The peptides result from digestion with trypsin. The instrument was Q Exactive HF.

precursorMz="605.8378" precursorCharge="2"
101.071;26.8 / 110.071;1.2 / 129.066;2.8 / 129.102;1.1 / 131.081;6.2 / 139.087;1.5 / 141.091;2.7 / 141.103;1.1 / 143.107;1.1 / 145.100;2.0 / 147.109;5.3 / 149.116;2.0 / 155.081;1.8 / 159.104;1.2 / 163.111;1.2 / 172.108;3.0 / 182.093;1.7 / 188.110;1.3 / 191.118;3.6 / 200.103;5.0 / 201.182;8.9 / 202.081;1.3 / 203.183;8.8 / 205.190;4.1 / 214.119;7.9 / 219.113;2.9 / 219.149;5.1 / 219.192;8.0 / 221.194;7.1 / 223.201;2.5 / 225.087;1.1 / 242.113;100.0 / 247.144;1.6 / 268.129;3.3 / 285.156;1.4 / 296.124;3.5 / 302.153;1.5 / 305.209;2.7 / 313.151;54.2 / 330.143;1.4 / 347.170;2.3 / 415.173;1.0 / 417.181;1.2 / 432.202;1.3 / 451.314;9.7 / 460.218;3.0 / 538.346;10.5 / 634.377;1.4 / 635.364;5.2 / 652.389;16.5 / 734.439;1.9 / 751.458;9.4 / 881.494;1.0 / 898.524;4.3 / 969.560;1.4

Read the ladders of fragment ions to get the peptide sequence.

Neutral precursor mass: 1209.661 Da, from m/z 605.8378 at charge 2+.

y fragments, read from the C-terminus, starting with one water and one proton (19.018):
y1 451.314: +432.296 = K(+304.21)
y2 538.346: +87.032 = S
y3 652.389: +114.043 = N
y4 751.458: +99.069 = V
y5 898.524: +147.066 = F
y6 969.560: +71.036 = A
From the last y ion to the intact peptide (MH+): 241.11 = an unread stretch

b series read N-terminus first; origin at a proton (1.007):
b(n) 242.113: +241.106 = an unread stretch
b(n) 313.151: +71.038 = A
b(n) 460.218: +147.067 = F

Partial sequence: [gap 241.106]AFVNSK(itraq8).

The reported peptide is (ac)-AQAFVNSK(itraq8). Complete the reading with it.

The gap of 241.106 is (ac)-AQ, calculated 241.106.
Its calculated mass is 1209.666 Da, and the precursor gives 1209.661.

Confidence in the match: firm
Assignments: 101.071 is immonium Q; 172.108 is int(QA-CO); 191.118 is int(AF-CO); 200.103 is int(QA); 202.081 is int(NS); 214.119 is a2; 219.113 is int(AF); 219.149 is int(FV-CO); 225.087 is b2-NH3; 242.113 is b2; 247.144 is int(FV); 285.156 is a3; 296.124 is b3-NH3; 305.209 is whole tag; 313.151 is b3; 347.170 is int(QAF); 451.314 is y1; 460.218 is b4; 538.346 is y2; 634.377 is y3-H2O; 635.364 is y3-NH3; 652.389 is y3; 734.439 is y4-NH3; 751.458 is y4; 881.494 is y5-NH3; 898.524 is y5; 969.560 is y6